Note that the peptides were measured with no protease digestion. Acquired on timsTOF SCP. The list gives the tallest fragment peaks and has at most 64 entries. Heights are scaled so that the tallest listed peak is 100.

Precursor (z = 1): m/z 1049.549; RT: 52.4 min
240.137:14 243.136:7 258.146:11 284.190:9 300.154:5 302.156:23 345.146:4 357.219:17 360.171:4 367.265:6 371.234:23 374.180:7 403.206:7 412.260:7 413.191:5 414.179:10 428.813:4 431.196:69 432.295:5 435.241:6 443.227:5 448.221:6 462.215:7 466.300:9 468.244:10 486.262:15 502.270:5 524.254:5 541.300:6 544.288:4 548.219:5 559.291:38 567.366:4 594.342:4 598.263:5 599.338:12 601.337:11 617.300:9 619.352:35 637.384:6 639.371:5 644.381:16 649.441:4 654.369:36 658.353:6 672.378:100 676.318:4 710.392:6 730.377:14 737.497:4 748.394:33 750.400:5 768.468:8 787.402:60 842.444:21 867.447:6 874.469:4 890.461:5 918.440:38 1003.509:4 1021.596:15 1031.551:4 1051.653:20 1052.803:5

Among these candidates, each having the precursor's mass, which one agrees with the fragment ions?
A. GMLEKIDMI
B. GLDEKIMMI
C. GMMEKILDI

A

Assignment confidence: firm
Identified fragments: y5 = 619.35; y6 = 748.39; b3 = 302.16; b4 = 431.20; b5 = 559.29; b6 = 672.38; b7 = 787.40; b8 = 918.44; y5-H2O = 601.34; y6-H2O = 730.38; b4-H2O = 413.19; b6-H2O = 654.37; a4 = 403.21; a6 = 644.38; a8 = 890.46; int(EK-H2O) = 240.14; int(LE) = 243.14; int(EK) = 258.15; int(KID) = 357.22; int(LEK) = 371.23; int(MLE) = 374.18; int(EKID) = 486.26; int(MLEK) = 502.27